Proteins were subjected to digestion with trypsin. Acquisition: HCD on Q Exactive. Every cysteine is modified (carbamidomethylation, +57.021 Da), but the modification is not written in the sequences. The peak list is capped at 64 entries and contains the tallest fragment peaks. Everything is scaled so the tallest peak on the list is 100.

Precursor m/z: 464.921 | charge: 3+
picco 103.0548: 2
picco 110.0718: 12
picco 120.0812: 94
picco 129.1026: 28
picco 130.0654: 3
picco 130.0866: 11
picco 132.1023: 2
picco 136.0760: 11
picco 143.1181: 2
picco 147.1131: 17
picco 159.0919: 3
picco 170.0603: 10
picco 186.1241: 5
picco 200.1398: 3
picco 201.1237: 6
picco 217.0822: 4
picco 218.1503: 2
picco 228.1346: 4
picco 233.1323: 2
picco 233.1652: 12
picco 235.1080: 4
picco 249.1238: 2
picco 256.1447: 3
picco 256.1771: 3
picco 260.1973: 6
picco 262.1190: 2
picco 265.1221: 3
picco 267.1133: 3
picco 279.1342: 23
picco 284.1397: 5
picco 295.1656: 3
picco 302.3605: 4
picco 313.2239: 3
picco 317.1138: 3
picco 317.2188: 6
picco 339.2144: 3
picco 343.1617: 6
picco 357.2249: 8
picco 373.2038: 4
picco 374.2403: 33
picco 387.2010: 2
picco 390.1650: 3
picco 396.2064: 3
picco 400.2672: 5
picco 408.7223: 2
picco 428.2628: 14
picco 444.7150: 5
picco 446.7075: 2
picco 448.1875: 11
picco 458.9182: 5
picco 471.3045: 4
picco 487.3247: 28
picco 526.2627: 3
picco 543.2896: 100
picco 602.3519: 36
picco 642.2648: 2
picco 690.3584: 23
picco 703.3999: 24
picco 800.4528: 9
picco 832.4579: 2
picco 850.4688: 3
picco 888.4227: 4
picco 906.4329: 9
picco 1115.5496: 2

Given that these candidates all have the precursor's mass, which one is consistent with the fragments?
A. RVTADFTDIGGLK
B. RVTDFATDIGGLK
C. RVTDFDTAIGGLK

The answer is A, RVTADFTDIGGLK. Matched ions (b and y): 15 for A, 12 for B and 8 for C.

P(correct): 99%
Fragment assignments:
120.0812	imm. F
129.1026	y1-H2O
130.0866	y1-NH3
147.1131	y1
201.1237	internal VT
217.0822	internal TD
228.1346	internal IGG
249.1238	internal FT
256.1771	b2
260.1973	y2
317.2188	y3
339.2144	b3-H2O
343.1617	internal DIGG
357.2249	b3
374.2403	y4
387.2010	b7-H2O++
396.2064	b7++
400.2672	a4
428.2628	b4
444.7150	b8-H2O++
458.9182	p-H2O+++
487.3247	y5
526.2627	b5-NH3
543.2896	b5
602.3519	y6
690.3584	b6
703.3999	y7
832.4579	y8-H2O
850.4688	y8
888.4227	b8-H2O
906.4329	b8
1115.5496	b11-H2O